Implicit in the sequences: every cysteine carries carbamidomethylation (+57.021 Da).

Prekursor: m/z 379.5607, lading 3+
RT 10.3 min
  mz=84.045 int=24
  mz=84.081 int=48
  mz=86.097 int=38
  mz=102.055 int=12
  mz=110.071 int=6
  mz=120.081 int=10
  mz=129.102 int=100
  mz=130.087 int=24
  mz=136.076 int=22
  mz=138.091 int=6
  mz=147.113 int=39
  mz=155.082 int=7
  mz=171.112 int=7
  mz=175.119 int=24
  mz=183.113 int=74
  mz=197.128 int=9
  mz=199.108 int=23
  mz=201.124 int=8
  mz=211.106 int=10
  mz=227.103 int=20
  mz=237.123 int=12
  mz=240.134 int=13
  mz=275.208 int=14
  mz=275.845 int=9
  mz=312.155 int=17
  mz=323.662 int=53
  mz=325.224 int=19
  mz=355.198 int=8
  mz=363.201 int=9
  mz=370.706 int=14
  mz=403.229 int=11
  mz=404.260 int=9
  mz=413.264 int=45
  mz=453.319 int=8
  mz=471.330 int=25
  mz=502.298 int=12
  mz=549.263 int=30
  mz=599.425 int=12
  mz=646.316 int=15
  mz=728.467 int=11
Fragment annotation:
- 147.11: y1
- 275.21: y2
- 471.33: y4
- 599.43: y5
- 728.47: y6
- 413.26: y7++
- 275.85: y7+++
- 211.11: b2
- 312.16: b3
- 129.10: y1-H2O
- 130.09: y1-NH3
- 453.32: y4-H2O
- 404.26: y7-H2O++
- 84.05: a1
- 183.11: a2
- 325.22: int. KPV
- 355.20: int. PEK
- 84.08: Imm-K-NH3
- 102.06: Imm-E
Best candidate: (-17.03)-QVTPEKPVKK
Posterior probability: 0.99
Calculated mass: 1135.6601 Da; Precursor error: +0.1 ppm; Stretches of unproven order: Q1-V2, P7-V8

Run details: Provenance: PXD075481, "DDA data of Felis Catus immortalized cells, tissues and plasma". organism=Felis catus. Cleavage enzyme: trypsin. Mass spectrometer Q Exactive HF, fragmentation HCD.